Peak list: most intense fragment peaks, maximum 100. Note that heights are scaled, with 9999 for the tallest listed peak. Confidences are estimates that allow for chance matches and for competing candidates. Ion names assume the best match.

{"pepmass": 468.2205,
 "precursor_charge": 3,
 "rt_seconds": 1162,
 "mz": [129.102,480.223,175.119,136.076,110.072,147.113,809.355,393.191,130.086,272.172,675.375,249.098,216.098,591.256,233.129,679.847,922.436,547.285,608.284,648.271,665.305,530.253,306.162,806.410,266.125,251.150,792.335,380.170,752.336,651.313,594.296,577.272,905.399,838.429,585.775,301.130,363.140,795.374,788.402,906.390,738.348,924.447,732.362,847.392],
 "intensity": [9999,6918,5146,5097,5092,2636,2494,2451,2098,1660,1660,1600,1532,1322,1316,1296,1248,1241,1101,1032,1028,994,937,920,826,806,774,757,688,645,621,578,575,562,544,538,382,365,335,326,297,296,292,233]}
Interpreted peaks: y1 = 175.12, y2 = 306.16, y3 = 393.19, y4 = 480.22, y5 = 608.28, y6 = 665.31, y7 = 752.34, y8 = 809.36, y9 = 922.44, y10^2 = 530.25, b2 = 216.10, b5 = 594.30, b6 = 651.31, b7 = 738.35, b8 = 795.37, y5-NH3 = 591.26, y6-NH3 = 648.27, y8-NH3 = 792.34, y9-NH3 = 905.40, y11-NH3^2 = 585.78, b5-NH3 = 577.27, b9-NH3 = 906.39, internal HL = 251.15, internal QH = 266.13, internal NQH = 380.17, imm. H = 110.07
Putative peptide: TNQHLGSGQSSMR (prob. 0.99)
Elemental formula: C54H91N21O21S
Precursor error: -1.6 ppm
Share of listed intensity explained: 55%
Cleavages seen: 11 of 12
From protein: Protein TANC1 (Tanc1, Q0VGY8)
Position in protein: 1533-1545
Taxon: Mus musculus
Precursor neutral mass: 1401.640 Da

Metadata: Species of origin: Mus musculus. Sample conditions: material: nuclear extract; extract: GFP-trap immunoprecipitate. Digestion: trypsin. Instrument and fragmentation method: Q Exactive HF-X, HCD.